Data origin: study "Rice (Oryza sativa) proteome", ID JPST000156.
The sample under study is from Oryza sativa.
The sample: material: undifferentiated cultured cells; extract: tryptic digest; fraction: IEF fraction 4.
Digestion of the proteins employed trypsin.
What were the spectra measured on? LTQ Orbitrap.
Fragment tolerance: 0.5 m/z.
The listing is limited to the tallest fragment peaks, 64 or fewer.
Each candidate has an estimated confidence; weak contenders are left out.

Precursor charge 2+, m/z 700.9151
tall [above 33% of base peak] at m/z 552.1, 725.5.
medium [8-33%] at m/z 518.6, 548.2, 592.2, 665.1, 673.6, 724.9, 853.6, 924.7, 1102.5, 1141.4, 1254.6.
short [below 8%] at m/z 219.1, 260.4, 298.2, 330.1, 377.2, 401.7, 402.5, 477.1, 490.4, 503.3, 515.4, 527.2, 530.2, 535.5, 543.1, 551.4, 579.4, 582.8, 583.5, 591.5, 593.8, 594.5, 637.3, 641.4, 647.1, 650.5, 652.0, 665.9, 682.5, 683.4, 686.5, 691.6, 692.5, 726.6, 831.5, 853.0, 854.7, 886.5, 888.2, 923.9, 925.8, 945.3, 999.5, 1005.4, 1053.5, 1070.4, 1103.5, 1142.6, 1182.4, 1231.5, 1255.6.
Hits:
1. AFEEAKPIIAALK (firm, 99%)
Formula: C66H109N15O18
Bonds covered: 10 of 12
Measured neutral mass: 1399.816 Da
Residues whose order the peaks leave open: P7-I8
Ions assigned:
515.4 y5
725.5 y7
853.6 y8
924.7 y9
592.2 y11^2
665.1 y12^2
219.1 b2
477.1 b4
548.2 b5
886.5 b8
999.5 b9
1070.4 b10
1141.4 b11
1254.6 b12
518.6 y10-H2O^2
330.1 b3-H2O
530.2 b5-H2O
726.6 y7 M+1
854.7 y8 M+1
925.8 y9 M+1
1255.6 b12 M+1